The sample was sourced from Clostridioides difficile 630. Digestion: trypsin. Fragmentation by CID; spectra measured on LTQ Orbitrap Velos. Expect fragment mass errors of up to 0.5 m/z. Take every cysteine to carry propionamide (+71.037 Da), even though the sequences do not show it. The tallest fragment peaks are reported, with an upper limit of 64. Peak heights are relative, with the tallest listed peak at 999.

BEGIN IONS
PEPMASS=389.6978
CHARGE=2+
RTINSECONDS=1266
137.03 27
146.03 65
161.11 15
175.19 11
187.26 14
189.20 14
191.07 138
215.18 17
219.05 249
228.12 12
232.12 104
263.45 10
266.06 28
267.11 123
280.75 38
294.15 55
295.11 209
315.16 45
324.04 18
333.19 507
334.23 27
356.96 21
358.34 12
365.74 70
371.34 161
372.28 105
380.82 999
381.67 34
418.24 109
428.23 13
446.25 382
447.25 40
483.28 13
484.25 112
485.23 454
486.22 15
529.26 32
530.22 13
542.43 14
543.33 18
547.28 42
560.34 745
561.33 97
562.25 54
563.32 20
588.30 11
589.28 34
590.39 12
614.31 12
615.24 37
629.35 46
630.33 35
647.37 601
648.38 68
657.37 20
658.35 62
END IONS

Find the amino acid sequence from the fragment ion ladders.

Converting the precursor at m/z 389.6978 (2+) to neutral mass gives 777.381 Da.

y-ion ladder, read starting at the C-terminus, from H2O plus a proton (19.018):
y2 232.12: +213.10 = a gap consistent with G + R, or N + V
y3 333.19: +101.07 = T
y4 446.25: +113.06 = L/I
y5 560.34: +114.09 = N
y6 647.37: +87.03 = S
Subtracting the last y ion from MH+: 131.02 = M

b ladder as read from the N-terminus, with a proton (1.007) as the base:
b2 219.05: +218.04 = a gap consistent with A + F, or A + M(+15.99), or M + S
b ion 547.28: +328.23 = a gap that this step does not resolve
Gap from the last b ion to MH+ - H2O: 213.10 = a gap consistent with G + R, or N + V

Sequence with mass gaps: MSNLT(213.10 Da). Any L could be I.

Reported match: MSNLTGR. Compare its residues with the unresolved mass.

Gap 213.10 -> GR (213.123)
Peptide mass: 777.380 Da (calculated).

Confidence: confident
Ion assignments: 191.07 (a2), 219.05 (b2), 232.12 (y2), 280.75 (y5++), 333.19 (y3), 380.82 (p-H2O++), 418.24 (a4), 446.25 (y4), 447.25 (y4 M+1), 529.26 (b5-H2O), 547.28 (b5), 560.34 (y5), 561.33 (y5 M+1), 629.35 (y6-H2O), 647.37 (y6), 648.38 (y6 M+1)